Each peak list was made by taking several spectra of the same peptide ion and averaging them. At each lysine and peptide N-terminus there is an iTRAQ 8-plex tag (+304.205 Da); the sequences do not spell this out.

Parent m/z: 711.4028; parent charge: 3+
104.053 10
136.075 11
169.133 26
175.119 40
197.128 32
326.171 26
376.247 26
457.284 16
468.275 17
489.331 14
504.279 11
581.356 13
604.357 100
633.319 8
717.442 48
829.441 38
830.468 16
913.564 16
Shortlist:
  AIDILTAMAVPVELTDR | 0.99
Molecular formula: C87[13C]7H162N23[15N]O29S
Matched intensity: 84%
Source protein: T-complex protein 1 subunit delta (CCT4, Q9LV21)
Protein positions: 140-156
Taxon: Arabidopsis thaliana
Order not shown by the fragments: L5-V10, P11-V12, L14-D16
Interpreted peaks:
104.053 10 <imm. M>
136.075 11 <?>
169.133 26 <int. VP-CO>
175.119 40 <y(1)+>
197.128 32 <int. VP>
326.171 26 <int. PVE>
376.247 26 <b(1)+>
457.284 16 <?>
468.275 17 <?>
489.331 14 <b(2)+>
504.279 11 <y(4)+>
581.356 13 <?>
604.357 100 <b(3)+>
633.319 8 <y(5)+>
717.442 48 <b(4)+>
829.441 38 <y(7)+>
830.468 16 <?>
913.564 16 <b(6)-H2O+>

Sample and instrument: Biological source: Arabidopsis thaliana. Spectra were acquired by HCD fragmentation.